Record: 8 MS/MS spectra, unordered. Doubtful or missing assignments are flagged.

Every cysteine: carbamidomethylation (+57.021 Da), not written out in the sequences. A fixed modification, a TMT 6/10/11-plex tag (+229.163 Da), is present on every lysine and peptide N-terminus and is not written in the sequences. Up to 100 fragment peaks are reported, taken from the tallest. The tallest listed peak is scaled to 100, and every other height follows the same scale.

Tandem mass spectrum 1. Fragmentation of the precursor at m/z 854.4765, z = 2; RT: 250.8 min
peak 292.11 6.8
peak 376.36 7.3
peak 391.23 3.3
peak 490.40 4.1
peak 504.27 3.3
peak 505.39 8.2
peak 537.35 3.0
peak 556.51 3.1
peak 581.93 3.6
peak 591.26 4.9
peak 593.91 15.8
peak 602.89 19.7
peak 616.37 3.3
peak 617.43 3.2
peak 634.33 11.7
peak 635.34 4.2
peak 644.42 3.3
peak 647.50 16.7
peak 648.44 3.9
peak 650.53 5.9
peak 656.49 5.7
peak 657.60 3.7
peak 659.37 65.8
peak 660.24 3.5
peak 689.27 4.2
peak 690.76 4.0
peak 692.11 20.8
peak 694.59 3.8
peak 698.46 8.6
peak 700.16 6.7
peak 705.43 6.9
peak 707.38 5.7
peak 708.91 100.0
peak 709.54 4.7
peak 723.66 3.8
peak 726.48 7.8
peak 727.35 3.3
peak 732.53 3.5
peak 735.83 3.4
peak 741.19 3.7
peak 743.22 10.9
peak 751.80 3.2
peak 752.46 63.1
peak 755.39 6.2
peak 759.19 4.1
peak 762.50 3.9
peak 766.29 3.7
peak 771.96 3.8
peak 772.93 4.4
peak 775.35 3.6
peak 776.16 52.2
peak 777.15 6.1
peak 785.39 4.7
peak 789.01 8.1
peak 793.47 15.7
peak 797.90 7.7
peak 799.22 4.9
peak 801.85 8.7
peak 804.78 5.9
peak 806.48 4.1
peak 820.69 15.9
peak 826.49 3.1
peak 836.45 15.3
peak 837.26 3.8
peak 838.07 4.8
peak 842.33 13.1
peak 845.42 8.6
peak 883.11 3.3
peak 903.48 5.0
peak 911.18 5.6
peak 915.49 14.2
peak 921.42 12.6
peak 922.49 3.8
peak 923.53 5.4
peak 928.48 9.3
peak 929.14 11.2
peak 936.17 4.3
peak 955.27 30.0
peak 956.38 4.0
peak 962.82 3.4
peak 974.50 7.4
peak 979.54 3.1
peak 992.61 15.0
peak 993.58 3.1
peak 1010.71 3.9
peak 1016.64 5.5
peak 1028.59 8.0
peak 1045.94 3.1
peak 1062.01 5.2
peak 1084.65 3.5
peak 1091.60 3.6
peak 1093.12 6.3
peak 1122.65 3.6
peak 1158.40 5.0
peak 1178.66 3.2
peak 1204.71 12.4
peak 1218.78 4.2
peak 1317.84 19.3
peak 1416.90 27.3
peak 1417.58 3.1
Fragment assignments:
y(2) +SW: 292.11
y(3) +V: 391.23
y(4) +L: 504.27
y(5) +L: 617.43
y(8) +PNS: 915.49
y(9) +T: 1016.64
b(2) +FL: 490.40
b(5) +TTT: 793.47
b(8) +PNS: 1091.60
b(9) +L: 1204.71
b(10) +L: 1317.84
b(11) +V: 1416.90
prec-H2O^2: 845.42
Best hit: FLTTTPNSLLVSW
Certainty: probable, 90%
Competing matches: n/a

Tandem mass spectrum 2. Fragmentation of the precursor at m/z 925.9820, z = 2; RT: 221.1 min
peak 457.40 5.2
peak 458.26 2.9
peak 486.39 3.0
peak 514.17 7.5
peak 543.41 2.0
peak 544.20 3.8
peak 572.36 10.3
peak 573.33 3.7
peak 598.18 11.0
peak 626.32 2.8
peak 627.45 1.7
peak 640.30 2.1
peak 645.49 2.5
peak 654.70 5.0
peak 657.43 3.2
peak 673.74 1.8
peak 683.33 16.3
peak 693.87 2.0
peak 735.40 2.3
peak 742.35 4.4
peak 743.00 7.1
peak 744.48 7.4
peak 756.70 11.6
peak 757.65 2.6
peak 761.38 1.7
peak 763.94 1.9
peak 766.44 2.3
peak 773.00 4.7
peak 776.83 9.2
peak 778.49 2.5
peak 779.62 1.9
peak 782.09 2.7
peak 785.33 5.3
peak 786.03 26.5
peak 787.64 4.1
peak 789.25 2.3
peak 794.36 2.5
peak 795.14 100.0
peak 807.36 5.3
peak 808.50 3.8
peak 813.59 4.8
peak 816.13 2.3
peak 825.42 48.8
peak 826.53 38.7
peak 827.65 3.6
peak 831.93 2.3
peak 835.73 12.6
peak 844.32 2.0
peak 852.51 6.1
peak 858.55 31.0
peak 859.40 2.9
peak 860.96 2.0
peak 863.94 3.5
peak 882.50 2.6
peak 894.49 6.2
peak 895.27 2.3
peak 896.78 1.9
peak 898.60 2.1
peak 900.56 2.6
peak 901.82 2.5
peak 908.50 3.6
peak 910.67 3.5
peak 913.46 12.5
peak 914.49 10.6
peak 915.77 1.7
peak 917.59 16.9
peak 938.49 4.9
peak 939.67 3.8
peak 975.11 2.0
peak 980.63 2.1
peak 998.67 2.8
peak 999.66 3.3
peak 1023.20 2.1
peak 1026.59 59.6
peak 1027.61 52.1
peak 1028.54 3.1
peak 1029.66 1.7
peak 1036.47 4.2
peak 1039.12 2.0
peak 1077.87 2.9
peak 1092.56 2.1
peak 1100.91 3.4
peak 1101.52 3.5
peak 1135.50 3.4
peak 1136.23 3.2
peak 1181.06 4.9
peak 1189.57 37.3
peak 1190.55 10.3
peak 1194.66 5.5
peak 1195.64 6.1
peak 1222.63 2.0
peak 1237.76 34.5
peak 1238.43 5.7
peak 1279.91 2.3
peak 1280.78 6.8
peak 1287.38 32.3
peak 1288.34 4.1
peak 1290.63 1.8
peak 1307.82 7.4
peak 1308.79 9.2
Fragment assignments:
y(5): 544.20
y(6) +L: 657.43
y(8) +PA: 825.42
y(9) +I: 938.49
b(2) +LN: 457.40
b(3) +D: 572.36
b(5) +GH: 766.44
b(6) +F: 913.46
b(7) +I: 1026.59
b(9) +PA: 1194.66
b(9)^2: 598.18
b(10) +L: 1307.82
b(12)^2 +GF: 756.70
b(14)^2 +GT: 835.73
b(3) iso1: 573.33
Best hit: LNDGHFIPALGFGTY
Certainty: secure, 99%
Competing matches: n/a

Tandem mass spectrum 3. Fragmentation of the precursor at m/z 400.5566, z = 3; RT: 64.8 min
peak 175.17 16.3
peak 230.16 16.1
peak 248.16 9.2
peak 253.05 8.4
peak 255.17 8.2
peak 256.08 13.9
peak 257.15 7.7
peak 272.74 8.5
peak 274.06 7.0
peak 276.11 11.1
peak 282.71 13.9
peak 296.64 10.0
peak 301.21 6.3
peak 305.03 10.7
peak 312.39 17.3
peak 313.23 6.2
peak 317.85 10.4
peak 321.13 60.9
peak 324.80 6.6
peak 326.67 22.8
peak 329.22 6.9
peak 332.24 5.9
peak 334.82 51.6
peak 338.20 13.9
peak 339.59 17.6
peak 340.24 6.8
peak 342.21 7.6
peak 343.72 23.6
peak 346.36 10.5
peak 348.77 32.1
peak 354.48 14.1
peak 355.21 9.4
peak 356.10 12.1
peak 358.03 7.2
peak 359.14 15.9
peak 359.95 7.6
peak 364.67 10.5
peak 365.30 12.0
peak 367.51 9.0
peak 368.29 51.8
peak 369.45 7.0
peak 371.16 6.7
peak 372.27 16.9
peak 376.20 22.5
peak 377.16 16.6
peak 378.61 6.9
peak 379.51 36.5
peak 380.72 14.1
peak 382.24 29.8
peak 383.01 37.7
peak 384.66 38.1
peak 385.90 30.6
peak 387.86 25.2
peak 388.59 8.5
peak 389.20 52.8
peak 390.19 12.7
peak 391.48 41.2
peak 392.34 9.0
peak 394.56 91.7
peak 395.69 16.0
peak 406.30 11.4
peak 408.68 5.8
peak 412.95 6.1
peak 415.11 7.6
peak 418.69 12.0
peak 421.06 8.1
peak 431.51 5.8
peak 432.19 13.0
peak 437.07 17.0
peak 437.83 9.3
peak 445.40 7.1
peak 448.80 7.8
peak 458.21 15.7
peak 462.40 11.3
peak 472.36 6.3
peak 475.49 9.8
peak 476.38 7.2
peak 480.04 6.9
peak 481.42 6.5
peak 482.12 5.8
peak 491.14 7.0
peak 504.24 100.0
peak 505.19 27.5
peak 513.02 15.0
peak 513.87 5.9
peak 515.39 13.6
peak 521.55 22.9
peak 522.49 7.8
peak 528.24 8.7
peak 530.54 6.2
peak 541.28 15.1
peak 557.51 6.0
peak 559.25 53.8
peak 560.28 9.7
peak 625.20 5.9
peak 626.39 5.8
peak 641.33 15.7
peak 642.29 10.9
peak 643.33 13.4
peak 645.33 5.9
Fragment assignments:
y(1) +R: 175.17
y(2) +T: 276.11
y(3) +I: 389.20
y(4) +D: 504.24
y(5) +H: 641.33
y(5)^2: 321.13
b(1) +E: 359.14
b(2) +V: 458.21
b(3) +T: 559.25
b(4)^2 +H: 348.77
b(5)^2 +D: 406.30
prec-H2O^3: 394.56
y(3) iso1: 390.19
y(4) iso1: 505.19
b(3) iso1: 560.28
Best hit: EVTHDITR
Certainty: secure, 99%
Competing matches: n/a

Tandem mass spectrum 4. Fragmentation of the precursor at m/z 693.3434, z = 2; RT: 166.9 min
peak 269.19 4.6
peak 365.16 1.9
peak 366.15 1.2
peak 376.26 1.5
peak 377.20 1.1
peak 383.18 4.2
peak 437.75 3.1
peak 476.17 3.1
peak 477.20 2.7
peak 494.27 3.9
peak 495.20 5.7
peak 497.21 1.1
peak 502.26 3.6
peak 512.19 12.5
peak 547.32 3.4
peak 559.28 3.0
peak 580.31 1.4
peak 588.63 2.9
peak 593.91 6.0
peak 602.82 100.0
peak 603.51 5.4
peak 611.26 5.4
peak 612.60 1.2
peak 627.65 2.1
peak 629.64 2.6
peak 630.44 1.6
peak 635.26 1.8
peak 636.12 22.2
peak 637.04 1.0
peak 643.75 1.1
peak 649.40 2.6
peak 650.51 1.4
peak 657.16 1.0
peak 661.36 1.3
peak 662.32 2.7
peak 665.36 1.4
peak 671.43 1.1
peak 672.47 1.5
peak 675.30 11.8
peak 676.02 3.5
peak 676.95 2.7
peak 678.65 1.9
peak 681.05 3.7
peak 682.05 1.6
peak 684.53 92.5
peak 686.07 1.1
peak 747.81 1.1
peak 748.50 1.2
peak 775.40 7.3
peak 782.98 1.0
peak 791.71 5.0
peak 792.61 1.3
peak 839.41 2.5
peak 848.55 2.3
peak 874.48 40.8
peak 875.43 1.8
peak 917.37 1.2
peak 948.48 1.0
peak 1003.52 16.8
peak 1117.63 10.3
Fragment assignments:
y(2) +SY: 269.19
y(3) +N: 383.18
y(4) +E: 512.19
y(5) +V: 611.26
y(7) +DL: 839.41
b(2) +M(ox)V: 476.17
b(3) +A: 547.32
b(4) +D: 662.32
b(5) +L: 775.40
b(6) +V: 874.48
b(7) +E: 1003.52
b(8) +N: 1117.63
y(4)-H2O: 494.27
y(4)-NH3: 495.20
prec-H2O^2: 684.53
b(6) iso1: 875.43
Best hit: M(ox)VADLVENSY
Certainty: secure, 99%
Competing matches: n/a

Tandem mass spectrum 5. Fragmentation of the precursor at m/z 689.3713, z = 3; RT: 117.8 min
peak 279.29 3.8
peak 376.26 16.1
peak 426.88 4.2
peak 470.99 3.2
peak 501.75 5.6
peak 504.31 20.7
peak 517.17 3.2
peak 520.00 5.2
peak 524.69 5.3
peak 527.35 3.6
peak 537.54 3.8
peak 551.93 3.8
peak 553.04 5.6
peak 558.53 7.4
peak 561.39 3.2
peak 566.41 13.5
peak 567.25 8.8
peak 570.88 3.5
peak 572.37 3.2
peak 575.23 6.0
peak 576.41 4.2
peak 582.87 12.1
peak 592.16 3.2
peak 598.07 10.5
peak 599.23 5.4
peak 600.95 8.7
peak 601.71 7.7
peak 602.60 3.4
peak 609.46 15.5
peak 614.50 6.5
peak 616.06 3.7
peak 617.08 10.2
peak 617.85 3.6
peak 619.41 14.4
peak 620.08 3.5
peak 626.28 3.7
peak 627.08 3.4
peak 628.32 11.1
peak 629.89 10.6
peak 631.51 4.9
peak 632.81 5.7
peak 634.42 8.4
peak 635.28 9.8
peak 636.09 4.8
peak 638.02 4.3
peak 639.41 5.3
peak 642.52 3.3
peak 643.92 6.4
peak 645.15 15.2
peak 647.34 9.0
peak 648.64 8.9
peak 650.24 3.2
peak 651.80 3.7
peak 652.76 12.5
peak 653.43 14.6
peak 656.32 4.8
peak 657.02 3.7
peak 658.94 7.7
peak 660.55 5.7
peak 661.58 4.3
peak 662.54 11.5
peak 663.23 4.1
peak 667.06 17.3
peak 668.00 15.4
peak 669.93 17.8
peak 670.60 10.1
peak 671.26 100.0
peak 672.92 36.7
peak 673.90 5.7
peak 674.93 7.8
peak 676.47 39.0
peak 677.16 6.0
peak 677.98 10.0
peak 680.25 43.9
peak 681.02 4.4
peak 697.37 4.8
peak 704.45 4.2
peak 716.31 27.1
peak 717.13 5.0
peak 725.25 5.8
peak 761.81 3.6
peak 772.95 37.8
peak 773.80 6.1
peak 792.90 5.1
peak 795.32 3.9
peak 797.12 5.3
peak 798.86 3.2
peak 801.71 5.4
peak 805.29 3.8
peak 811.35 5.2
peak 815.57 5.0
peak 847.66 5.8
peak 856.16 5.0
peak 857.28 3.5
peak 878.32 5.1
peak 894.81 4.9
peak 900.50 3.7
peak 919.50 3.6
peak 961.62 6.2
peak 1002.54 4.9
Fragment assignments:
y(1) +K: 376.26
y(2) +Q: 504.31
y(4) +SL: 704.45
y(10)^2: 647.34
b(3) +SVT: 517.17
b(5) +GA: 645.15
b(8) +EEV: 1002.54
b(9)^2 +E: 566.41
b(11)^2 +SS: 653.43
b(10)-H2O^2: 600.95
b(12)-H2O^2: 672.92
b(13)-H2O^2: 716.31
b(14)-H2O^2: 772.95
Best hit: SVTGAEEVESSGSLQK
Certainty: favoured, 75%
Competing matches: something unlisted - outside chance, 25%

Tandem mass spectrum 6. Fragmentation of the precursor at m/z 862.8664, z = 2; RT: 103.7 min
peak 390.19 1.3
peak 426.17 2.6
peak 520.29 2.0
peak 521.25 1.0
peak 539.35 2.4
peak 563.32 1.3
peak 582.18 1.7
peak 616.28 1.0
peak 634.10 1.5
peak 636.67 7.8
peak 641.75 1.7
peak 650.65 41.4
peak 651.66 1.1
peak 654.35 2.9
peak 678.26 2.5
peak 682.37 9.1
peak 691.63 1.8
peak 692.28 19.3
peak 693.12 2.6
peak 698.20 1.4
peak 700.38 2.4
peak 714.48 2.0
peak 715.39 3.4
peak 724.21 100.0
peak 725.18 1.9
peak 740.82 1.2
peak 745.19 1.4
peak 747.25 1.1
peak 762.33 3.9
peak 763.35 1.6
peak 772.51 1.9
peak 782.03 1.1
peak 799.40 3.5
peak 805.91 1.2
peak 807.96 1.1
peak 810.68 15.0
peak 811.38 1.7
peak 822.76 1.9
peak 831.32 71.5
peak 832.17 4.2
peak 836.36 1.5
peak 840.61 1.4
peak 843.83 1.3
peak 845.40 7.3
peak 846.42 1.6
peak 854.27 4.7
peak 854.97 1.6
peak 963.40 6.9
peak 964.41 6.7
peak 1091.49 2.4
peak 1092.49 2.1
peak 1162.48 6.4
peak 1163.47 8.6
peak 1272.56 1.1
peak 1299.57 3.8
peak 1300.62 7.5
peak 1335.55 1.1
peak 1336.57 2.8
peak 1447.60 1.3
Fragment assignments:
y(3) +M(ox)PY: 426.17
y(6) +QAH: 762.33
b(6): 963.40
b(7) +Q: 1091.49
b(8) +A: 1162.48
b(9) +H: 1299.57
b(9)^2: 650.65
b(10)^2 +M(ox): 724.21
b(5)-NH3: 831.32
y(6) iso1: 763.35
b(5)-NH3 iso1: 832.17
Best hit: CPEMTDQAHM(ox)PY
Certainty: secure, 98%
Competing matches: n/a

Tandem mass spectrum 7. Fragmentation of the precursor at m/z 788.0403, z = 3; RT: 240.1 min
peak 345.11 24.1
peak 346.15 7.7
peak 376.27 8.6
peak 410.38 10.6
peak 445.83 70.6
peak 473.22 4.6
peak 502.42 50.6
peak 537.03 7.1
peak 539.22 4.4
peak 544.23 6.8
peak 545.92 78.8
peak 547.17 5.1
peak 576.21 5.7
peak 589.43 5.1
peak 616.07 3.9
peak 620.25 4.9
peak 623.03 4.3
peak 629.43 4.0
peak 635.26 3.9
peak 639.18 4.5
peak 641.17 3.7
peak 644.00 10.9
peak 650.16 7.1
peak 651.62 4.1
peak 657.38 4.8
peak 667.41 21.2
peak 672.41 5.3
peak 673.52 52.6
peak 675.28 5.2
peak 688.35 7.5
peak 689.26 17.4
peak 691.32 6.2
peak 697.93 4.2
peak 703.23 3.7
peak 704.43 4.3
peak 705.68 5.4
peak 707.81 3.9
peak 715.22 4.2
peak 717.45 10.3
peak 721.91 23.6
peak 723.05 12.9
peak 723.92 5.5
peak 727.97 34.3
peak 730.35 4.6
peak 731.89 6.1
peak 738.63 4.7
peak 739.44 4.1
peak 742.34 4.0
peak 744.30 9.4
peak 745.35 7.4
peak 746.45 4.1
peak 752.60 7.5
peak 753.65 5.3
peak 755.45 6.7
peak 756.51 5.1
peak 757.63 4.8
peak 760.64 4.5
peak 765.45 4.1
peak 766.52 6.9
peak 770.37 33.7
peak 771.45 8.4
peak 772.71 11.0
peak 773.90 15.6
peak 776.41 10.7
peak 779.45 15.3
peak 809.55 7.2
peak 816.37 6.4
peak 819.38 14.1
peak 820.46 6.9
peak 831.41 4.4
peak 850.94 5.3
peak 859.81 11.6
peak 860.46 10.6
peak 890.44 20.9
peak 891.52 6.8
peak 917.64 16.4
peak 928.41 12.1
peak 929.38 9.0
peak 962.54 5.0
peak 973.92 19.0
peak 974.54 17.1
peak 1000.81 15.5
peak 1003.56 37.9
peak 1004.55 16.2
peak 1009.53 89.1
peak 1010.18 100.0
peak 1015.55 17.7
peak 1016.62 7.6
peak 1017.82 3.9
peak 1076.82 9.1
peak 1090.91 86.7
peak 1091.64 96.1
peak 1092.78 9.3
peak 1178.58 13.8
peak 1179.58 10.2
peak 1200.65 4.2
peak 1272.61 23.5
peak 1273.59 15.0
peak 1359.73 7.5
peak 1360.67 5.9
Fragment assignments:
y(2) +YY: 345.11
y(7): 816.37
y(11): 1272.61
y(12) +S: 1359.73
b(2) +EN: 473.22
b(3) +M(ox): 620.25
b(4) +A: 691.32
b(5) +Q: 819.38
b(5)^2: 410.38
b(6) +A: 890.44
b(6)^2: 445.83
b(7) +L: 1003.56
b(7)^2: 502.42
b(8)^2 +S: 545.92
b(11)^2 +PDM: 717.45
b(12)^2 +L: 773.90
b(13)^2 +A: 809.55
b(14)^2 +T: 859.81
b(15)^2 +D: 917.64
b(16)^2 +L: 973.92
b(17)^2 +A: 1009.53
b(18)^2 +Y: 1090.91
b(5) iso1: 820.46
b(6) iso1: 891.52
b(7) iso1: 1004.55
y(11) iso1: 1273.59
y(12) iso1: 1360.67
Best hit: ENM(ox)AQALSPDMLATDLAYY
Certainty: secure, 99%
Competing matches: n/a

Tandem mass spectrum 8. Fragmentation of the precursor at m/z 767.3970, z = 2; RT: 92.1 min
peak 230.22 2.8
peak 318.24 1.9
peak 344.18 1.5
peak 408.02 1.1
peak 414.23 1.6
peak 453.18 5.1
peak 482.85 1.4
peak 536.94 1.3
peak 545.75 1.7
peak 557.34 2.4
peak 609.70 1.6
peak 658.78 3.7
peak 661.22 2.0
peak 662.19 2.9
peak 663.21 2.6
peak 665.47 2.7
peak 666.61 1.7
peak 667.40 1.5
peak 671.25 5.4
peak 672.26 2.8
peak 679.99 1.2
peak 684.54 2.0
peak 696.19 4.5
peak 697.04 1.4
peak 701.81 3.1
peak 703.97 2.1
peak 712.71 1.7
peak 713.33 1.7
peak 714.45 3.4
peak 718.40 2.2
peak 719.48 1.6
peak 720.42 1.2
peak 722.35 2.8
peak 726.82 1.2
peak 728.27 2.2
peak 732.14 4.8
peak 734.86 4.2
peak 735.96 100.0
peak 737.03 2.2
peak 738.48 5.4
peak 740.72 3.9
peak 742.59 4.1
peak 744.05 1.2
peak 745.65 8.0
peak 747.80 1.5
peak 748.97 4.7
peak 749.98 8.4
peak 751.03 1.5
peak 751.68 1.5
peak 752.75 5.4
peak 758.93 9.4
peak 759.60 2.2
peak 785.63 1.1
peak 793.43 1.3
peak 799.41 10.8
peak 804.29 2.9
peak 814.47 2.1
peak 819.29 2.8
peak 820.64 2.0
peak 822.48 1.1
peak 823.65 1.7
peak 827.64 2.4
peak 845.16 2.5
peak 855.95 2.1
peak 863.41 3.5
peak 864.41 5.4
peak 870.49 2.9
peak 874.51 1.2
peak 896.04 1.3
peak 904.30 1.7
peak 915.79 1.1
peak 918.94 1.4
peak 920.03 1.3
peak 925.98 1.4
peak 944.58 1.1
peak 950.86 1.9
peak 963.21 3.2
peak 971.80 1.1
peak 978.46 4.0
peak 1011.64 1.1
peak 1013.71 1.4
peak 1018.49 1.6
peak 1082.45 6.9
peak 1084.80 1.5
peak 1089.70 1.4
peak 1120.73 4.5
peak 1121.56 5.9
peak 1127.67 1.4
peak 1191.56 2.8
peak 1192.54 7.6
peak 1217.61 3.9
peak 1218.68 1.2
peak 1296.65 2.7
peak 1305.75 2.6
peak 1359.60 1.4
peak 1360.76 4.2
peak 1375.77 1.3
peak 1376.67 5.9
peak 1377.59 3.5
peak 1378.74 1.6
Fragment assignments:
y(6): 671.25
y(11): 1191.56
b(6): 863.41
b(9) +PQE: 1217.61
y(5)-NH3: 557.34
y(6) iso1: 672.26
b(9) iso1: 1218.68
Best hit: LASCTTPQEAAR
Certainty: favoured, 65%
Competing matches: something unlisted - outside chance, 35%

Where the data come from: The specimen is from Rattus norvegicus. Rats were fed a choline-deficient L-amino acid-defined (CDAA) diet with cholesterol to induce NASH or a choline-supplemented (CSAA) control diet, and liver and plasma were profiled by TMT proteomics at 12 weeks to find fibrosis-predictive plasma biomarkers. Healthy and diseased animals were distributed equally across TMT plexes, and the results were integrated with liver RNA-Seq and histology. The sample: strain: Han Wistar (RjHan:WI); time: 12 weeks on diet; diet: CDAA and CSAA animals mixed in one TMT plex. The proteins were cleaved with trypsin. Measured on Orbitrap Fusion Lumos (CID). Expect fragment mass errors of up to 0.5 m/z.